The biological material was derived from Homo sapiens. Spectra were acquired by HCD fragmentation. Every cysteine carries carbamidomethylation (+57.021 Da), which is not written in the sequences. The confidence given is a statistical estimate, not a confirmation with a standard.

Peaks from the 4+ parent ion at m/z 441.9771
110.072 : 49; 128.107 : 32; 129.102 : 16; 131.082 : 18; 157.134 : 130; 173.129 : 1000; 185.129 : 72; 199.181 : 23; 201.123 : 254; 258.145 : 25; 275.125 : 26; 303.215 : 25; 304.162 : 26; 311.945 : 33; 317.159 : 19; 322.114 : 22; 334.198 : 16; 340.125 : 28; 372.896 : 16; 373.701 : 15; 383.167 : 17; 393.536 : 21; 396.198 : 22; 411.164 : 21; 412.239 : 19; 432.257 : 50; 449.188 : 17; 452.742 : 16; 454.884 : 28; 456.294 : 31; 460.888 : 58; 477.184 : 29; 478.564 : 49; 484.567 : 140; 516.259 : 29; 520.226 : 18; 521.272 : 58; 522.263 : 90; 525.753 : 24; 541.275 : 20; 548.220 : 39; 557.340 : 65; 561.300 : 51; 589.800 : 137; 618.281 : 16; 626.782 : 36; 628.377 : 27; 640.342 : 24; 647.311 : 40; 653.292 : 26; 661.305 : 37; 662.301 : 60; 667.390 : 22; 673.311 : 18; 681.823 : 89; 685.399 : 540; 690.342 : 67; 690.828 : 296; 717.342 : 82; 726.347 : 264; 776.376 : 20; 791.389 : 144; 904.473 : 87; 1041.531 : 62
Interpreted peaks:
303.215 → y2
432.257 → y3
561.300 → y4
690.342 → y5
791.389 → y6
396.198 → y6²⁺
904.473 → y7
452.742 → y7²⁺
1041.531 → y8
521.272 → y8²⁺
589.800 → y9²⁺
393.536 → y9³⁺
647.311 → y10²⁺
690.828 → y11²⁺
460.888 → y11³⁺
726.347 → y12²⁺
484.567 → y12³⁺
522.263 → y13³⁺
201.123 → b2
129.102 → y1-H2O
673.311 → y5-NH3
681.823 → y11-H2O²⁺
717.342 → y12-H2O²⁺
173.129 → a2
157.134 → int(LA-CO)
185.129 → int(LA)
275.125 → int(HH)
322.114 → int(SDH-H2O)
340.125 → int(SDH)
411.164 → int(ASDH)
477.184 → int(SDHH)
110.072 → immonium H
Match: SLLASDHHLTEEERK
Est. probability: 99%
Alternatives: -
Modified residues: none | Theoretical neutral mass: 1763.8802 Da | Bonds covered: 12 of 14 | Protein: Trafficking protein particle complex subunit 10 (TRAPPC10, P48553) | Species: Homo sapiens